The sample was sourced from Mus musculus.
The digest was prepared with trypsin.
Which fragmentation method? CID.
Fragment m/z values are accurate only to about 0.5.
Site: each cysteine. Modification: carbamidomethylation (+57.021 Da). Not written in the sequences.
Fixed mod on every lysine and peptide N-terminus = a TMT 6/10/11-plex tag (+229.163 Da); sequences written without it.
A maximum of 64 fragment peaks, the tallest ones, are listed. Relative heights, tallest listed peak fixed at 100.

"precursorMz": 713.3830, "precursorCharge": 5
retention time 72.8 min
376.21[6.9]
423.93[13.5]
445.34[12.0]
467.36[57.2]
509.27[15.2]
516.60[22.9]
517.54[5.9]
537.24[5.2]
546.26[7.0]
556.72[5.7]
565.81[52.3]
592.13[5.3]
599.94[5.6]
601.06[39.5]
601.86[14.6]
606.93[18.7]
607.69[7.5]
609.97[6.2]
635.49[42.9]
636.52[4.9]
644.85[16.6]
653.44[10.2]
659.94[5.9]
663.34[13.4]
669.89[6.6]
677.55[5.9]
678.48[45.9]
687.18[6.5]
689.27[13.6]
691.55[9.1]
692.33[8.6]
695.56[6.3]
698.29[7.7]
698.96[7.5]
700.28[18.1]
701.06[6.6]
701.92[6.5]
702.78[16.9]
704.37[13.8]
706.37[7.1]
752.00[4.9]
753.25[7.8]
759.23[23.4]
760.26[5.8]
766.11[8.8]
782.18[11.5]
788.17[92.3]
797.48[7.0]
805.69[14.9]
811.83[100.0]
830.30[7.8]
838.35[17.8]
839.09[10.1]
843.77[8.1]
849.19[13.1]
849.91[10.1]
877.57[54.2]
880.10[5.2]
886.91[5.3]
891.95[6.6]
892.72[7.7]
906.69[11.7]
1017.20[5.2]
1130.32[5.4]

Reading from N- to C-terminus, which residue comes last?
Lysine, written K.

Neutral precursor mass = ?
M = (m/z − 1.00728) × 5 = 3561.879 Da.

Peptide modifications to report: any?
Modifications to report: none.

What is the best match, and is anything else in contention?
AEDSGAEQLASEIEPSREESWVSIKK
ID confidence: high, 99%

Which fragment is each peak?
811.83 = y17+++; 788.17 = y16+++; 467.36 = y4++; 565.81 = b9++; 678.48 = y13+++; 759.23 = y15+++; 689.27 = b5; 423.93 = y3++; 445.34 = b7++; 653.44 = y7++; 766.11 = b13++; 376.21 = y1; 609.97 = y6++; 1017.20 = y13++

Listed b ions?
b5, b7, b9 and b13.

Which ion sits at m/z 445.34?
The m/z 445.34 peak is b7++, meaning the first 7 residues (AEDSGAE), charge 2+.

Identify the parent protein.
A-kinase anchor protein 12 (Akap12, Q9WTQ5), residues 764 to 789.

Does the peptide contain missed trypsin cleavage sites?
It contains 2, located after R17 and K25.